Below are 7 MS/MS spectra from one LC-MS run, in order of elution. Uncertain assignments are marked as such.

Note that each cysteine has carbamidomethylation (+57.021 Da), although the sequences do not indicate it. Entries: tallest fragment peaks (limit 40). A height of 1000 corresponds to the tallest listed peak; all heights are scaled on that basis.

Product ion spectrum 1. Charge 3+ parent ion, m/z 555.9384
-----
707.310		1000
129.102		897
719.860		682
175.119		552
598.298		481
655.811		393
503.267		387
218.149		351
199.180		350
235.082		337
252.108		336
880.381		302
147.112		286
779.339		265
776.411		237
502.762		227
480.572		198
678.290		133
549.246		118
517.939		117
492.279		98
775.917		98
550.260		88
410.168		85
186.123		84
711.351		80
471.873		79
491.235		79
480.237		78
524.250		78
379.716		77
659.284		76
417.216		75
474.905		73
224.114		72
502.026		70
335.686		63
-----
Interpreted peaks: y1-H2O = 129.102, y1 = 147.112, y2 = 218.149, y5 = 549.246, precursor-NH3^3+ = 550.260, b5-H2O = 598.298, y6 = 678.290, y7 = 779.339, y8 = 880.381
Candidates:
  KM(ox)KPDVATTEESDAK (90%)

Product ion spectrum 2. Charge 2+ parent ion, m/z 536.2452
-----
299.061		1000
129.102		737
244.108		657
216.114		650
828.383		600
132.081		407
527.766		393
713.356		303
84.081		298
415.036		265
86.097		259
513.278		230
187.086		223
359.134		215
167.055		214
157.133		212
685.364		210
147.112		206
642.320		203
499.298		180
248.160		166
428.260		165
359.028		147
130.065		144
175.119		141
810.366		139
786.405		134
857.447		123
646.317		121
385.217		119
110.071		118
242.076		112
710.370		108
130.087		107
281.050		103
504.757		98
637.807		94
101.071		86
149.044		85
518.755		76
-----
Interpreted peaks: immonium K-NH3 = 84.081, immonium H = 110.071, y1-H2O = 129.102, y1-NH3 = 130.087, y1 = 147.112, a2 = 216.114, b2 = 244.108, y2 = 248.160, b3 = 359.134, y3 = 385.217, y5 = 513.278, y6 = 642.320, y7 = 713.356, y8-H2O = 810.366, y8 = 828.383
Candidates:
  GWDAEGAHTK (99%)
Probably mixed in: QSATGEAPVGR, charge 2, m/z 536.77; its peaks: y1 = 175.119, y4 = 428.260, y5 = 499.298, y7 = 685.364, y8 = 786.405, y9 = 857.447

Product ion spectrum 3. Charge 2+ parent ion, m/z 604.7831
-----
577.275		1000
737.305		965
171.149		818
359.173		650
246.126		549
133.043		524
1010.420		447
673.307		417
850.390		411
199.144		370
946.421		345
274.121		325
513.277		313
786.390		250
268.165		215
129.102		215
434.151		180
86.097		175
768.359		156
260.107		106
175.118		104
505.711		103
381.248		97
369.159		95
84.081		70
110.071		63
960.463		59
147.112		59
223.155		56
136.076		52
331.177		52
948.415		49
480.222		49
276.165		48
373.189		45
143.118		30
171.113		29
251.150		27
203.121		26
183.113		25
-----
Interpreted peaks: immonium L/I = 86.097, immonium C(cam) = 133.043, a2 = 171.149, y1 = 175.118, b2 = 199.144, CI-CO internal = 246.126, VC internal = 260.107, CI internal = 274.121, y2 = 276.165, a3 = 331.177, b3 = 359.173, y6^2+ = 369.159, VCI internal = 373.189, CIC internal = 434.151, y4 = 480.222, y8^2+ = 505.711, y5-CH4SO = 513.277, y5 = 577.275, y6-CH4SO = 673.307, y6 = 737.305, y7-CH4SO = 786.390, y7 = 850.390, y8-CH4SO = 946.421, y8 = 1010.420
Candidates:
  VVCICPGM(ox)TR (99%)

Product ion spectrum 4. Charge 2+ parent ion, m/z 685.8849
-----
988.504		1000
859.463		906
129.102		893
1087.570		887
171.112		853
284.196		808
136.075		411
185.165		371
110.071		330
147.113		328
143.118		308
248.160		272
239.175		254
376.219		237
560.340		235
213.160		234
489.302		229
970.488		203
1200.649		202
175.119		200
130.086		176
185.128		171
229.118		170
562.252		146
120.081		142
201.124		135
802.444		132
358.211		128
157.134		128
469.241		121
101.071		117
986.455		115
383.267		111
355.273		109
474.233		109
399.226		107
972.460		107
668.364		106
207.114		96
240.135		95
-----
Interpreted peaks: immonium Q = 101.071, y1-H2O = 129.102, y1-NH3 = 130.086, a2 = 143.118, y1 = 147.113, AI-CO internal = 157.134, b2 = 171.112, AI internal = 185.128, IV-CO internal = 185.165, VE-CO internal = 201.124, IV internal = 213.160, VE internal = 229.118, y2 = 248.160, b3 = 284.196, a4 = 355.273, y3-H2O = 358.211, y3 = 376.219, b4 = 383.267, IVEG internal = 399.226, y4 = 489.302, y5 = 560.340, y7 = 802.444, y8 = 859.463, y9-H2O = 970.488, y9 = 988.504, y10 = 1087.570, y11 = 1200.649
Candidates:
  VAIVEGNQALQTK (99%)

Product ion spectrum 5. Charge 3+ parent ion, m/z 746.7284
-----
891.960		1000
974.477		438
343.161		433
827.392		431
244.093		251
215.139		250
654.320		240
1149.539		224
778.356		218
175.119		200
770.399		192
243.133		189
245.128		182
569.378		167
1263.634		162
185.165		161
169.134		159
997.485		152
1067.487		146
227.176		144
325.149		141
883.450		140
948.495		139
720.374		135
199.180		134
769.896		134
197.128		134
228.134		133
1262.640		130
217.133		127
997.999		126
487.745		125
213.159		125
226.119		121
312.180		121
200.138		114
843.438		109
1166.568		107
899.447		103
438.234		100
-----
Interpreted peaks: y1 = 175.119, b2 = 244.093, y2 = 312.180, b3-H2O = 325.149, b3 = 343.161, b4-H2O = 438.234, y12^2+ = 720.374, y13^2+ = 769.896, y13^2+ M+1 = 770.399, y14^2+ = 843.438, y15-NH3^2+ = 883.450, y15^2+ = 891.960, y16^2+ = 948.495, b9-H2O = 997.485
Candidates:
  QDVIPFVSEEDQALLNKHR (90%)

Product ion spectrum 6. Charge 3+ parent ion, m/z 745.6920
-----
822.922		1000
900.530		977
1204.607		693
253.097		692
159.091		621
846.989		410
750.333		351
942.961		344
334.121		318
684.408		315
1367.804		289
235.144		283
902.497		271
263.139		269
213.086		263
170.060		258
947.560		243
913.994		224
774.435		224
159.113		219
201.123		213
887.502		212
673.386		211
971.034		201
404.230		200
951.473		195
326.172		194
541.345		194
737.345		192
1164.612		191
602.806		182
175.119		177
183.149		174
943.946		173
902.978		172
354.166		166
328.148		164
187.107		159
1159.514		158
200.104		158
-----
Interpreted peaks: immonium W = 159.091, EPT internal = 328.148, b2 = 334.121, y3 = 404.230, y10^2+ = 602.806, y14^2+ = 822.922, y16-NH3^2+ = 942.961, y16^2+ = 951.473, y10 = 1204.607
Candidates:
  WM(ox)QEPTEIPGLRDFDAWK (60%)
  another sequence or form (40%)

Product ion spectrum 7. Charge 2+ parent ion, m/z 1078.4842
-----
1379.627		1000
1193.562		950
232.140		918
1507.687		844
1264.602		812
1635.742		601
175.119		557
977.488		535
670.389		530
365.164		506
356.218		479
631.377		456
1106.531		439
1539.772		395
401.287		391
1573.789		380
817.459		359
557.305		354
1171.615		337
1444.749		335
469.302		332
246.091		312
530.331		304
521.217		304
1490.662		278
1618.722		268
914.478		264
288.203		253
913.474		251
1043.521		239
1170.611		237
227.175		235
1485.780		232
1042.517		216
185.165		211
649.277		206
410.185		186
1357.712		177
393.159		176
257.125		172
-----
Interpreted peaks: y1 = 175.119, LI internal = 227.175, b3 = 246.091, QQ internal = 257.125, y2 = 288.203, ELI internal = 356.218, a4 = 365.164, b4 = 393.159, y3 = 401.287, b5 = 521.217, y4 = 530.331, y5 = 631.377, b6 = 649.277, y6 = 817.459, y7 = 977.488, y8 = 1106.531, y9 = 1193.562, y10 = 1264.602, y11 = 1379.627, y12-NH3 = 1490.662, y12 = 1507.687, y13-NH3 = 1618.722, y13 = 1635.742
Candidates:
  MGGFQQQDASECWTELIR (99%)

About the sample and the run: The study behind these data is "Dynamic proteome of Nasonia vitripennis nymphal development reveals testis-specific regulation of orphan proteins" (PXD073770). The sample material stems from Nasonia vitripennis. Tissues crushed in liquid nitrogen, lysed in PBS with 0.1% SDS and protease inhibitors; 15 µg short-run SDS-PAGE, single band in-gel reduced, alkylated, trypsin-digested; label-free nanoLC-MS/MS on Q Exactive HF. The peptides come from proteins digested with trypsin. Measurements were performed with Q Exactive HF as the instrument.